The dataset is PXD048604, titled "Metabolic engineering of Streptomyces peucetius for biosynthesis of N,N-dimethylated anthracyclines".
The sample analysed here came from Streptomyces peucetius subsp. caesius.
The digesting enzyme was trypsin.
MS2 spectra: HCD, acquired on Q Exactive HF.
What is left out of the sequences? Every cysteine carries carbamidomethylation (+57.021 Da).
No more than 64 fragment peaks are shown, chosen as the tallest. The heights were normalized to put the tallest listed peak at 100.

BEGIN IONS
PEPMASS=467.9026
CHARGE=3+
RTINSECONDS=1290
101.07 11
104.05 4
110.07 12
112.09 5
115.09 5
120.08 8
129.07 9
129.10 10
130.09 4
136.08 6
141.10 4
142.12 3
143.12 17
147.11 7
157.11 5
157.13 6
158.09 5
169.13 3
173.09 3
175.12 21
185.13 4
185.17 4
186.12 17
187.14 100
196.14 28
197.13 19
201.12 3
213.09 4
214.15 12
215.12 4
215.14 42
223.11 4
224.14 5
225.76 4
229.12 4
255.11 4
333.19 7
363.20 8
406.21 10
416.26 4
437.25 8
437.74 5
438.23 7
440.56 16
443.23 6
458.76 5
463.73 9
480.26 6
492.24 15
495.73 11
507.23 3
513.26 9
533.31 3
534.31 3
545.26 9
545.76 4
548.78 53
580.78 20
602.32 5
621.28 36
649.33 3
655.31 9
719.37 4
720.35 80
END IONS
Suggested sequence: QIAVDRPDM(+15.99)QGR - 0.90
Calculated monoisotopic mass: 1400.6830 Da | Precursor mass error: +2.1 ppm | Share of listed intensity explained: 26% | Bond coverage: 5 of 11 | Protein: ATP-dependent zinc metalloprotease FtsH (ftsH, A0ABY6I9C2) | Protein positions: 335-346 | Taxon: Streptomyces peucetius | Measured neutral mass: 1400.686 Da
Fragment annotation: [(548.78, "y10-CH4SO++"), (175.12, "y1"), (580.78, "y10++"), (214.15, "a2"), (101.07, "a1"), (495.73, "y8++"), (545.26, "y9++"), (513.26, "y9-CH4SO++"), (463.73, "y8-CH4SO++"), (333.19, "b6-H2O++"), (443.23, "y4-CH4SO"), (224.14, "b2-H2O"), (158.09, "y1-NH3"), (112.09, "imm. R-NH3"), (157.11, "y1-H2O"), (215.12, "y2-NH3"), (104.05, "imm. M"), (507.23, "y4")]